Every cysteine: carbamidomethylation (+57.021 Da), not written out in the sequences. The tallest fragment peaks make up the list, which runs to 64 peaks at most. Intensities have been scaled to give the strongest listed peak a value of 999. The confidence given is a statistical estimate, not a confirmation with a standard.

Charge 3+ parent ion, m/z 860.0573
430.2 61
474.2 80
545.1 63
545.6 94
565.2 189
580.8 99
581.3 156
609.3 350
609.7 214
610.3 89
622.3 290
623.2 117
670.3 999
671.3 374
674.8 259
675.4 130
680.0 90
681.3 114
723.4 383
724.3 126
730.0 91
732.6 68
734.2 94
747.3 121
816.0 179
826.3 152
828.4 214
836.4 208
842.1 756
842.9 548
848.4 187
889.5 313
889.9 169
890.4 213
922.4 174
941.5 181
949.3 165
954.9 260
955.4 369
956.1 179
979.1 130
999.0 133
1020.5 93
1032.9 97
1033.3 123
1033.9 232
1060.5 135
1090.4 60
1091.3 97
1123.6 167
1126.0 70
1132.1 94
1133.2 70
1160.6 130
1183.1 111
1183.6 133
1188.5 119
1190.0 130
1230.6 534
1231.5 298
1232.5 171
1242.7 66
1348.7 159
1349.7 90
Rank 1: YQQATAAAAAAAAGMPGQFMPPM(ox)FY
Confidence in the match: tentative, 55%
Alternatives: anything else (tentative, 45%)
Ions assigned:
430.2 61 none
474.2 80 none
545.1 63 none
545.6 94 b12^2
565.2 189 none
580.8 99 b13^2
581.3 156 none
609.3 350 b14^2
609.7 214 none
610.3 89 none
622.3 290 none
623.2 117 none
670.3 999 y5
671.3 374 y5 M+1
674.8 259 b15^2
675.4 130 none
680.0 90 none
681.3 114 none
723.4 383 b16^2
724.3 126 none
730.0 91 none
732.6 68 none
734.2 94 b7
747.3 121 none
816.0 179 b18^2
826.3 152 none
828.4 214 none
836.4 208 none
842.1 756 none
842.9 548 none
848.4 187 none
889.5 313 b19^2
889.9 169 none
890.4 213 none
922.4 174 none
941.5 181 none
949.3 165 none
954.9 260 b20^2
955.4 369 none
956.1 179 none
979.1 130 none
999.0 133 none
1020.5 93 none
1032.9 97 none
1033.3 123 none
1033.9 232 none
1060.5 135 none
1090.4 60 none
1091.3 97 none
1123.6 167 none
1126.0 70 none
1132.1 94 none
1133.2 70 none
1160.6 130 b13
1183.1 111 none
1183.6 133 none
1188.5 119 none
1190.0 130 b24-H2O^2
1230.6 534 y10
1231.5 298 y10 M+1
1232.5 171 none
1242.7 66 none
1348.7 159 b15
1349.7 90 b15 M+1

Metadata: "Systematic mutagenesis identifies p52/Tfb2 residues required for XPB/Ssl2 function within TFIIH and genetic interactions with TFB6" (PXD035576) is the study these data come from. The sample was sourced from Saccharomyces cerevisiae. Cleaved with trypsin. Acquired on Orbitrap Eclipse. The fragment scans are low resolution (about ±0.5 m/z).